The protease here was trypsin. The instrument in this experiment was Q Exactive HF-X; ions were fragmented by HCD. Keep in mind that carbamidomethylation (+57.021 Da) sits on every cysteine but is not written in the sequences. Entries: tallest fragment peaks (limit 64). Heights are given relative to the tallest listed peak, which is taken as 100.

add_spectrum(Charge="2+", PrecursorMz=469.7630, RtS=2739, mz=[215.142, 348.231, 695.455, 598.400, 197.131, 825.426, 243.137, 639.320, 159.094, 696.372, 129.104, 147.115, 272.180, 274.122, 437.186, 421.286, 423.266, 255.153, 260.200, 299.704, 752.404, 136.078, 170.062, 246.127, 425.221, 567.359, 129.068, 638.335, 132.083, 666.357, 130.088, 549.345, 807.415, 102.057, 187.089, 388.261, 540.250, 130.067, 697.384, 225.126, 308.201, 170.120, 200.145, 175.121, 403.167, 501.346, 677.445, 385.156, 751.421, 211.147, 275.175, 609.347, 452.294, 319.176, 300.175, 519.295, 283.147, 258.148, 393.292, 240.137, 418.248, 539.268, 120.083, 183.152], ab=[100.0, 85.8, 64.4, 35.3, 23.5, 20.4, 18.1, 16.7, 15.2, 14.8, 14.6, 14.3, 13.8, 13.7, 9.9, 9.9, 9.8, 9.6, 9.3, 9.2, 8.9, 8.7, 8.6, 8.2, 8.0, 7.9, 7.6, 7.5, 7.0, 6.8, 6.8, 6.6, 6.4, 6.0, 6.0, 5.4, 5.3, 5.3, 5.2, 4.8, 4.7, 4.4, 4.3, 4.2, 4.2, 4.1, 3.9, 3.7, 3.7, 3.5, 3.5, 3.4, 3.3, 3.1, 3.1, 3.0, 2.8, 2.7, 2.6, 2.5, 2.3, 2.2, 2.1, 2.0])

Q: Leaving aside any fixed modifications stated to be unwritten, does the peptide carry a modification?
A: No, nothing to report.

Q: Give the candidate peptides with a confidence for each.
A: IESWYLK [0.90]

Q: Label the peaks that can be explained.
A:
E immonium	102.057
y1-H2O	129.104
y1-NH3	130.088
Y immonium	136.078
y1	147.115
W immonium	159.094
a2	215.142
b2-H2O	225.126
b2	243.137
y2	260.200
ESW-H2O internal	385.156
ESW internal	403.167
y3	423.266
SWY internal	437.186
y4	609.347
y6-H2O	807.415
y6	825.426
Likely also present: WLVNYSR/2 at m/z 469.26, with y1 175.121, b2 300.175, y3 425.221, y4 539.268, y5 638.335, y6 751.421